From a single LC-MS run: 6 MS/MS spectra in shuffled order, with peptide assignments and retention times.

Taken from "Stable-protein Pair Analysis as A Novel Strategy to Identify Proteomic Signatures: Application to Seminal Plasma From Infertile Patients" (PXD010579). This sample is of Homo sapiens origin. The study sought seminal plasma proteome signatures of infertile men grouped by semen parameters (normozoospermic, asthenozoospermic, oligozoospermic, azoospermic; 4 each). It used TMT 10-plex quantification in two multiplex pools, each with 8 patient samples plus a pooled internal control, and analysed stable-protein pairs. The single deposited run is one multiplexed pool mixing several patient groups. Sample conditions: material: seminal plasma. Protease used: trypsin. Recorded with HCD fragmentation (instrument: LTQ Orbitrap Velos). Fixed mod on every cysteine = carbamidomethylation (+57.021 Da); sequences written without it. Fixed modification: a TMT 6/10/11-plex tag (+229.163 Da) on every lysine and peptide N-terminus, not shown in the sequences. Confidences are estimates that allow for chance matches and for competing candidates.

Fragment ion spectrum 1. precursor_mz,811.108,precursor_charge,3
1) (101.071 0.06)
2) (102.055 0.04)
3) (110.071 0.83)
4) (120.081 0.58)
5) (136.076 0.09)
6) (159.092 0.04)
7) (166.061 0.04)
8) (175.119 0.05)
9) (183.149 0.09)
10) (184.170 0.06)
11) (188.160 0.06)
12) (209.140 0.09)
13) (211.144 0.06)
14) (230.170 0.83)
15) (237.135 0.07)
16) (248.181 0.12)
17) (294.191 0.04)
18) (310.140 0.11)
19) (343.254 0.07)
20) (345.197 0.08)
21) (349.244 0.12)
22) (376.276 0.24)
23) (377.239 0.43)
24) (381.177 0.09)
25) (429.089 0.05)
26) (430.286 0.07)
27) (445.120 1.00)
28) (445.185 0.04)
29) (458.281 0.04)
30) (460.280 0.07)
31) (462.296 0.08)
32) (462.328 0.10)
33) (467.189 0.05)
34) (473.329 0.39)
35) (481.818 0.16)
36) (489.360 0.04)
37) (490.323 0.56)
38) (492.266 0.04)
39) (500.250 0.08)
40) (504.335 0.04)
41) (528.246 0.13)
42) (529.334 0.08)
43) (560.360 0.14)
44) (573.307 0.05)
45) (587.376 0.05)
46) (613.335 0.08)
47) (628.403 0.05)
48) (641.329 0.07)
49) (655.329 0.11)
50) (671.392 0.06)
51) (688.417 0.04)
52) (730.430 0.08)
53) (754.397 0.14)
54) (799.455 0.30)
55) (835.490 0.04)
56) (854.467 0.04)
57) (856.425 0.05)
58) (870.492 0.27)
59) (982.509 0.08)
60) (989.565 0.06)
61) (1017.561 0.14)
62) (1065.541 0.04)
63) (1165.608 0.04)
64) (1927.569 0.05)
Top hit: FLPPDAFIHVDDFQSPK
Match confidence: 99%
Fragment ions: {"imm(Q)": 101.071, "imm(H)": 110.071, "imm(F)": 120.081, "internal-LP-CO": 183.149, "internal-HV-CO": 209.140, "internal-LP": 211.144, "whole tag": 230.170, "internal-HV": 237.135, "internal-PPD": 310.140, "a1": 349.244, "y1": 376.276, "b1": 377.239, "internal-PPDA": 381.177, "a2": 462.328, "internal-HVDD": 467.189, "y2": 473.329, "b2": 490.323, "internal-PPDAF": 528.246, "y3": 560.360, "b3": 587.376, "internal-PPDAFI": 641.329, "y4-NH3": 671.392, "y4": 688.417, "b5": 799.455, "y5": 835.490, "b6": 870.492, "a7": 989.565, "b7": 1017.561, "y7": 1065.541}
Eluted at 205.4 min

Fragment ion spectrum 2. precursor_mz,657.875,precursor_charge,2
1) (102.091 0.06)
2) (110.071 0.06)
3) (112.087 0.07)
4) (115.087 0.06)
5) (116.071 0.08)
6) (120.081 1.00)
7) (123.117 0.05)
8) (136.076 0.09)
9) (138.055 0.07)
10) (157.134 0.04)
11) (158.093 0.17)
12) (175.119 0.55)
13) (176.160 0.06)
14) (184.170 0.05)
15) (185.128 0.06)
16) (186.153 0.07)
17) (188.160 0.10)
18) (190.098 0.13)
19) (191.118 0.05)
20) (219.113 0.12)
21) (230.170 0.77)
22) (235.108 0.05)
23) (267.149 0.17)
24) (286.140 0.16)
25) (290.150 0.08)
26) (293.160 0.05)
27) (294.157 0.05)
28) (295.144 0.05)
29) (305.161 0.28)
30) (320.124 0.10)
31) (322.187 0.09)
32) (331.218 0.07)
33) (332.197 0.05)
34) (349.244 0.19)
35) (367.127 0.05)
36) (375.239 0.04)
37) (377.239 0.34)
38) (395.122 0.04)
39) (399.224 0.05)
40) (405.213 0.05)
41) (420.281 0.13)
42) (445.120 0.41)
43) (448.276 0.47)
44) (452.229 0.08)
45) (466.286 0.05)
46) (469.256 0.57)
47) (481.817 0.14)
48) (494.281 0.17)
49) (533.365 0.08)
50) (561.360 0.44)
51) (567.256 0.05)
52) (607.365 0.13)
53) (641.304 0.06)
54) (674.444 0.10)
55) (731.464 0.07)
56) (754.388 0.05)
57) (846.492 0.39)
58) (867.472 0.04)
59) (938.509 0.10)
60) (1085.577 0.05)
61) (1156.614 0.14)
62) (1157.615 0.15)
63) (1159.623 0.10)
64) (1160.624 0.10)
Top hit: FALLGDFFR
Match confidence: 99%
Fragment ions: {"imm(R-NH3)": 112.087, "imm(F)": 120.081, "internal-AL-CO": 157.134, "y1-NH3": 158.093, "y1": 175.119, "internal-AL": 185.128, "whole tag": 230.170, "internal-FF-CO": 267.149, "internal-LGD": 286.140, "internal-FF": 295.144, "y2-NH3": 305.161, "internal-GDF": 320.124, "y2": 322.187, "a1": 349.244, "b1": 377.239, "internal-LLGD": 399.224, "a2": 420.281, "b2": 448.276, "y3-NH3": 452.229, "y3": 469.256, "a3": 533.365, "b3": 561.360, "y4-NH3": 567.256, "y5": 641.304, "b4": 674.444, "b5": 731.464, "y6": 754.388, "b6": 846.492, "y7": 867.472, "y8": 938.509}
Eluted at 241.6 min

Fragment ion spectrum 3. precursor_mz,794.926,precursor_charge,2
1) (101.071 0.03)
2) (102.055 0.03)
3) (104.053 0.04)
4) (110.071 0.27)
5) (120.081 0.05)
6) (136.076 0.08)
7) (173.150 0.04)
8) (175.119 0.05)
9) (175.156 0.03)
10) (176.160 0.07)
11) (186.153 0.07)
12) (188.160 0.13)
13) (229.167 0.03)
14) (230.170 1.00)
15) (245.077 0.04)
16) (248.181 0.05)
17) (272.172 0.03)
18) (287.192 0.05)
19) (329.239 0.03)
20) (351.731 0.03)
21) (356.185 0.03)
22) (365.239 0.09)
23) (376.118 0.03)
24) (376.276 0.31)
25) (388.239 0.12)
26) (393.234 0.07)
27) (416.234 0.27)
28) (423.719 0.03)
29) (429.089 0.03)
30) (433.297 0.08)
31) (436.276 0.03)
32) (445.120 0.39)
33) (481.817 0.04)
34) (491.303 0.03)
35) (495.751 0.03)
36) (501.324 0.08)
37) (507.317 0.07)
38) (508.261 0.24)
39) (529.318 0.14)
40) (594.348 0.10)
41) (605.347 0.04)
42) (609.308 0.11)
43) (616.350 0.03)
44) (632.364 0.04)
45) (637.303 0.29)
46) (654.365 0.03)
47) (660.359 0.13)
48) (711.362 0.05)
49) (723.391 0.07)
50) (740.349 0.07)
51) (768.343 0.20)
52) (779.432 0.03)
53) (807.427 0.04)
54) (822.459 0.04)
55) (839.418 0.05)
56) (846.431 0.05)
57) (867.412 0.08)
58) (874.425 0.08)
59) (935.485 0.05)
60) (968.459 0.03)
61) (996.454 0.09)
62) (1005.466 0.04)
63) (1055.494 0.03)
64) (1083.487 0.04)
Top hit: GEIMFQYDK
Match confidence: 99%
Fragment ions: {"imm(Q)": 101.071, "imm(E)": 102.055, "imm(M)": 104.053, "imm(F)": 120.081, "imm(Y)": 136.076, "whole tag": 230.170, "b1": 287.192, "y1": 376.276, "a2": 388.239, "b2": 416.234, "y2": 491.303, "a3": 501.324, "b3": 529.318, "a4": 632.364, "y3": 654.365, "b4": 660.359, "a5": 779.432, "b5": 807.427, "b6": 935.485}
Eluted at 147.0 min

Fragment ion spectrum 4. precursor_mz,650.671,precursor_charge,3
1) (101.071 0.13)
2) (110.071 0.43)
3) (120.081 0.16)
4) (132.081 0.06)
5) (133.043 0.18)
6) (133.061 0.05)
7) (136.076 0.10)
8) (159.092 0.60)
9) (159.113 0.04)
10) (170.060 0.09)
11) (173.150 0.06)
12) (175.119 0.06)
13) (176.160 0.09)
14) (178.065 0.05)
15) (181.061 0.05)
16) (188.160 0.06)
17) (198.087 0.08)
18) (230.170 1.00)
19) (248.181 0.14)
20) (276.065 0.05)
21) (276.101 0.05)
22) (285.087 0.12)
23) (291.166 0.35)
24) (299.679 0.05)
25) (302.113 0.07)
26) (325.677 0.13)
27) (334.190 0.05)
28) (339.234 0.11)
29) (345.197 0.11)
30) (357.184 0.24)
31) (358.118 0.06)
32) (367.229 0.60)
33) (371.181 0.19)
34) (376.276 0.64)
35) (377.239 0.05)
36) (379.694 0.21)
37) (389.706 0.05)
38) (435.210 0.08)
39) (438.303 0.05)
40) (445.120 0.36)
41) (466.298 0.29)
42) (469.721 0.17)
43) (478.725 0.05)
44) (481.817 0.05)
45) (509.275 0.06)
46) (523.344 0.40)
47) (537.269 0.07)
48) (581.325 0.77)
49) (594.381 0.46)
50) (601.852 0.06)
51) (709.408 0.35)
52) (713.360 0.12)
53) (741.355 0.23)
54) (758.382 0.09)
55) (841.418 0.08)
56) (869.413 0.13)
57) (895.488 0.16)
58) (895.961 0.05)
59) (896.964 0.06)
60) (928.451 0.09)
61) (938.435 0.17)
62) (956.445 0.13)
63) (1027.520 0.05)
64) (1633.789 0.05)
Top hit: HVDCQSVWDAFK
Match confidence: 99%
Fragment ions: {"imm(Q)": 101.071, "imm(H)": 110.071, "imm(F)": 120.081, "imm(C(cam))": 133.043, "imm(W)": 159.092, "whole tag": 230.170, "internal-DC": 276.065, "b3++": 291.166, "internal-WD": 302.113, "a1": 339.234, "b1": 367.229, "b4++": 371.181, "y1": 376.276, "b5++": 435.210, "a2": 438.303, "b2": 466.298, "b6-H2O++": 469.721, "b6++": 478.725, "y2": 523.344, "b3": 581.325, "y3": 594.381, "y4": 709.408, "a4": 713.360, "b4": 741.355, "a5": 841.418, "b5": 869.413, "y5": 895.488, "a6": 928.451, "b6-H2O": 938.435, "b6": 956.445}
Eluted at 164.3 min

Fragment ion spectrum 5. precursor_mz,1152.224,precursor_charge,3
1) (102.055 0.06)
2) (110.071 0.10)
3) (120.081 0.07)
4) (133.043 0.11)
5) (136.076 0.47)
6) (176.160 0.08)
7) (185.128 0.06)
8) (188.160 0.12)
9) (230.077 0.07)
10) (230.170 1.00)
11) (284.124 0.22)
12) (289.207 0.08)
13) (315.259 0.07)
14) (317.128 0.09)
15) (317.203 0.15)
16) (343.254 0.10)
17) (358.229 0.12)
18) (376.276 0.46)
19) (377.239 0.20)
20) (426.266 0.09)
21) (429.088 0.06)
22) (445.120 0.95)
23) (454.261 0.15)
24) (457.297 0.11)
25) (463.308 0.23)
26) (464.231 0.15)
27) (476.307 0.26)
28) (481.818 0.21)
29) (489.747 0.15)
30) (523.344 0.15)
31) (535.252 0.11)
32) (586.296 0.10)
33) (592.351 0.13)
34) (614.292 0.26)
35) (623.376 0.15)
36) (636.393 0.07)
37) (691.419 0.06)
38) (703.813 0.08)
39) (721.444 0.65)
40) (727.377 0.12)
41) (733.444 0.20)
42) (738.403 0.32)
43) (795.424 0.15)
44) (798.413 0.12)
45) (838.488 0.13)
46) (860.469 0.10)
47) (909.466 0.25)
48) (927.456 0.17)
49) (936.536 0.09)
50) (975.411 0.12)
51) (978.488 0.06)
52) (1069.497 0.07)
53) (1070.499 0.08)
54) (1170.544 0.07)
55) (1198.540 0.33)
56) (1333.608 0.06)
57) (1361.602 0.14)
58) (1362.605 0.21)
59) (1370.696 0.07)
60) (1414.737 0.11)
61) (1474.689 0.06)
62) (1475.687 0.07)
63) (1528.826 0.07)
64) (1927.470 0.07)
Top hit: FVFDGNCEYILATDVCGVNDSQPTFK
Match confidence: 99%
Fragment ions: {"imm(E)": 102.055, "imm(F)": 120.081, "imm(C(cam))": 133.043, "imm(Y)": 136.076, "whole tag": 230.170, "internal-VCG": 317.128, "y1": 376.276, "b1": 377.239, "b2": 476.307, "y2": 523.344, "b3": 623.376, "y4": 721.444, "b4": 738.403, "b5": 795.424, "b6": 909.466, "y6": 936.536, "b7": 1069.497, "b7 isotope": 1070.499, "a8": 1170.544, "b8": 1198.540, "a9": 1333.608, "b9": 1361.602, "b9 isotope": 1362.605, "b10": 1474.689, "b10 isotope": 1475.687}
Eluted at 227.4 min

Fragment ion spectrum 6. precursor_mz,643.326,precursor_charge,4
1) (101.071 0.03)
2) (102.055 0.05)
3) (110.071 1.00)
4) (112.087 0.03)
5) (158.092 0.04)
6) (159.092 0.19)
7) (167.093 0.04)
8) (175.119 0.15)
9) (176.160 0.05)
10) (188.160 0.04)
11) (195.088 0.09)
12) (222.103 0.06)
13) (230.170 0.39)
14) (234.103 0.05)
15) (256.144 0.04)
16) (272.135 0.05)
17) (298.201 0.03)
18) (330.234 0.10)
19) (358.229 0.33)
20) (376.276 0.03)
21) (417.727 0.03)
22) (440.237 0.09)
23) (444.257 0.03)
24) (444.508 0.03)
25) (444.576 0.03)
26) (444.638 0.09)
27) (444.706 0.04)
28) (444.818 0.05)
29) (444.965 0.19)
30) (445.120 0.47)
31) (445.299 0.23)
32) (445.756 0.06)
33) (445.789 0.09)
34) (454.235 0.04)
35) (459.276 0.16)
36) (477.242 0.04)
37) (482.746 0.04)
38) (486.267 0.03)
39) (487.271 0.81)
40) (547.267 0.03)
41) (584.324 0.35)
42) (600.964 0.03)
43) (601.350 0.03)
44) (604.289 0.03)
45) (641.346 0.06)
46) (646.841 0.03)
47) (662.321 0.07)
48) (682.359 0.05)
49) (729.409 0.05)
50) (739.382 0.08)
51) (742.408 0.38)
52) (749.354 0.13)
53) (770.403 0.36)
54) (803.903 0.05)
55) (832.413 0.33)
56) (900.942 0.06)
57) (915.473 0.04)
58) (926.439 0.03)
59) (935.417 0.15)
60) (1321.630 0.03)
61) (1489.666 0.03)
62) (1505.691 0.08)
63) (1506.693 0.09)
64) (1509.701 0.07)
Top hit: QEPWHGENAKGESGQSTNR
Match confidence: 99%
Fragment ions: {"imm(Q)": 101.071, "imm(E)": 102.055, "imm(H)": 110.071, "imm(R-NH3)": 112.087, "y1-NH3": 158.092, "imm(W)": 159.092, "internal-HG-CO": 167.093, "y1": 175.119, "internal-HG": 195.088, "whole tag": 230.170, "y2-NH3": 272.135, "a1": 330.234, "b1": 358.229, "b5++": 454.235, "a2": 459.276, "y4": 477.242, "b6++": 482.746, "b2": 487.271, "b7++": 547.267, "b3": 584.324, "y15+++": 600.964, "b8++": 604.289, "y10++": 646.841, "y6": 662.321, "y11++": 682.359, "y12++": 739.382, "a4": 742.408, "y7": 749.354, "b4": 770.403, "y13++": 803.903, "y14++": 832.413, "y15++": 900.942, "y9": 935.417}
Eluted at 58.9 min